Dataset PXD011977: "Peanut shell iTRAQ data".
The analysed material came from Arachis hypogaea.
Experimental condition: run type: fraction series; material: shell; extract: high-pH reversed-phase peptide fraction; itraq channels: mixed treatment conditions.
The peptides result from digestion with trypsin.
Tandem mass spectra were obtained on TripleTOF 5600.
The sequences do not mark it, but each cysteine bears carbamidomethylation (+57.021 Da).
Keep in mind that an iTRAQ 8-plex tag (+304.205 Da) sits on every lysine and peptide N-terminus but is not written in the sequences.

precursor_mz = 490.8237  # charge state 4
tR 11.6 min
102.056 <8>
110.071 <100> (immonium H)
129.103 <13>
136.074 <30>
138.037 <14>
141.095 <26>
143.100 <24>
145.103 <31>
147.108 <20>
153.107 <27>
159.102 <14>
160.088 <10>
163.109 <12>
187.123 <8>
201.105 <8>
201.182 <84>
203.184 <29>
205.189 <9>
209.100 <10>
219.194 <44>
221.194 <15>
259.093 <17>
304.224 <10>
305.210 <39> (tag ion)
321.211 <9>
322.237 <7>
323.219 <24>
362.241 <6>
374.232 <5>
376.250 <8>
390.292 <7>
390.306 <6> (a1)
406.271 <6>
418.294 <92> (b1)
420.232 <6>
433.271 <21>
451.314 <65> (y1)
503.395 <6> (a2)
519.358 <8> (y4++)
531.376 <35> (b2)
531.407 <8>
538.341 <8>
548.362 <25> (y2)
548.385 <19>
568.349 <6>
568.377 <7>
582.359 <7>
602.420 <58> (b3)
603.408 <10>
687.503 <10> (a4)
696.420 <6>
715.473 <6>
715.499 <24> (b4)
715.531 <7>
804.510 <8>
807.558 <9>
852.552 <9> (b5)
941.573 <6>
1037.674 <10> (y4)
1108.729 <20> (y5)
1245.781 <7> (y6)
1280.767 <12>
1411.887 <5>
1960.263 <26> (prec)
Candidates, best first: {"LIAIHAGKPK": "99%"}
Mods: only the fixed ones | Error: -5.3 ppm | Explained intensity: 44% | Bond coverage: 8 of 9 | Neutral mass: 1959.266 Da | Residues whose order the peaks leave open: G7-K8